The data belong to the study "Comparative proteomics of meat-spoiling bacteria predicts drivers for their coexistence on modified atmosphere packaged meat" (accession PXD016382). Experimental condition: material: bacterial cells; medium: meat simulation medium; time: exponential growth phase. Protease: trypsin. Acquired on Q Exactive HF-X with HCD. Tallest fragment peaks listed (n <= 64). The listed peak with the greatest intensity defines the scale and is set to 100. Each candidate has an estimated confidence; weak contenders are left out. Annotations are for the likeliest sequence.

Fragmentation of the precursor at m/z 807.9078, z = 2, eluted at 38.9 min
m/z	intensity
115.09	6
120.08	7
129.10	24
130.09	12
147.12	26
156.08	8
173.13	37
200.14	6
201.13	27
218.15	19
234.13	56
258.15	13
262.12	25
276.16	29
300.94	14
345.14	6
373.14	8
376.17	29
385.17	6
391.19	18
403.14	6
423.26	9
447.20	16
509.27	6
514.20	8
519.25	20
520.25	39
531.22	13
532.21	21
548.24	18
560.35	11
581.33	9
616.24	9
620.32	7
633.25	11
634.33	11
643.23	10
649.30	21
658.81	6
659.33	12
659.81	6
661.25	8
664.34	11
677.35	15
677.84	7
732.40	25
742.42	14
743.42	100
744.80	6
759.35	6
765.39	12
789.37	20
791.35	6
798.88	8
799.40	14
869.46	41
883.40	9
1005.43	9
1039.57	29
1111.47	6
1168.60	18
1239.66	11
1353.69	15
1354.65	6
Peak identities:
y1: 147.12
y2: 218.15
y5: 560.35
y7: 732.40
y8: 869.46
y10: 1039.57
y11: 1168.60
y12: 1239.66
y12 2+: 620.32
y13: 1353.69
y13 2+: 677.35
b2: 262.12
b3: 376.17
b4: 447.20
b8: 883.40
y1-H2O: 129.10
y1-NH3: 130.09
y2-H2O: 200.14
y2-NH3: 201.13
b6-NH3: 616.24
a2: 234.13
precursor-NH3 2+: 799.40
imm. F: 120.08
Peptide call: (+57.02)-GFNAEGIHGDLTQAK (confidence 70%)